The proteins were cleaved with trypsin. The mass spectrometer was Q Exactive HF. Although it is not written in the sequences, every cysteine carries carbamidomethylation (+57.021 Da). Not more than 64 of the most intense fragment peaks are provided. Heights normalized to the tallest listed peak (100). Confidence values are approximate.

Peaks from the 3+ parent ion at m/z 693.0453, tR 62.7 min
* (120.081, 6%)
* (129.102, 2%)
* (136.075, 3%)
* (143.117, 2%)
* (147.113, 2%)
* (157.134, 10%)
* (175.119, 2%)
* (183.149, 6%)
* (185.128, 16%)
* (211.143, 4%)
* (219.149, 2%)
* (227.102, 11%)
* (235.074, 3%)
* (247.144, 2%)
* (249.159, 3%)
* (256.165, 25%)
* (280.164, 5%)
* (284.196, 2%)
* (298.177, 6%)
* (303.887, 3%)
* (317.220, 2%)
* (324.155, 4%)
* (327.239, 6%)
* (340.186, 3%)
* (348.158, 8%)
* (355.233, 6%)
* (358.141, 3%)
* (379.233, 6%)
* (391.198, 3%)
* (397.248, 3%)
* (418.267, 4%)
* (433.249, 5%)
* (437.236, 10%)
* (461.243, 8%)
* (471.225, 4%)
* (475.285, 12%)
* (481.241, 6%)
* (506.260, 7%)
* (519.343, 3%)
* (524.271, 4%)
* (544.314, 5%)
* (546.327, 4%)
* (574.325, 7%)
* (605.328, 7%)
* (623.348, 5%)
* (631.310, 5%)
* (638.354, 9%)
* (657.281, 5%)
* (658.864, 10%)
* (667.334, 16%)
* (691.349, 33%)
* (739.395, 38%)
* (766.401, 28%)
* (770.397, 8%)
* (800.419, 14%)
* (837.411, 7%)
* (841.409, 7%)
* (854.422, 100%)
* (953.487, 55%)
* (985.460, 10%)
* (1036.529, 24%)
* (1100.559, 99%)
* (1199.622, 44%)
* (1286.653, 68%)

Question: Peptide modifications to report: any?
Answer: No.

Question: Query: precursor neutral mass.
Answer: 2076.114 Da, which is the difference m/z − 1.00728 multiplied by 3.

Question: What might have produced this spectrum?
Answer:
  AIAVPEPLSVFVDTYGTGIK [confident, 99%]

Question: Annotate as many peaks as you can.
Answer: 120.08 imm(F), 129.10 y(1)-18, 136.08 imm(Y), 147.11 y(1), 157.13 a(2), 183.15 internal PL-28, 185.13 b(2), 211.14 internal PL, 219.15 internal VF-28, 227.10 internal PE, 247.14 internal VF, 256.17 b(3), 280.16 internal PLS-18, 284.20 internal IAV, 298.18 internal PLS, 317.22 y(3), 324.16 internal PEP, 327.24 a(4), 340.19 internal EPL, 355.23 b(4), 418.27 y(4), 437.24 internal PEPL, 475.29 y(5), 524.27 internal PEPLS, 544.31 internal PLSVF, 638.35 y(6), 739.40 y(7), 837.41 y(8)-17, 854.42 y(8), 953.49 y(9), 1100.56 y(10), 1199.62 y(11), 1286.65 y(12)

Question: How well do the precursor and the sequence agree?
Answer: Against the calculated m/z of 693.0454, the error is -0.1 ppm.

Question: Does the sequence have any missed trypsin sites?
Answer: There are none.

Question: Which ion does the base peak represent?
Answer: The ion y(8) accounts for m/z 854.422: the last 8 residues (DTYGTGIK), charge 1+.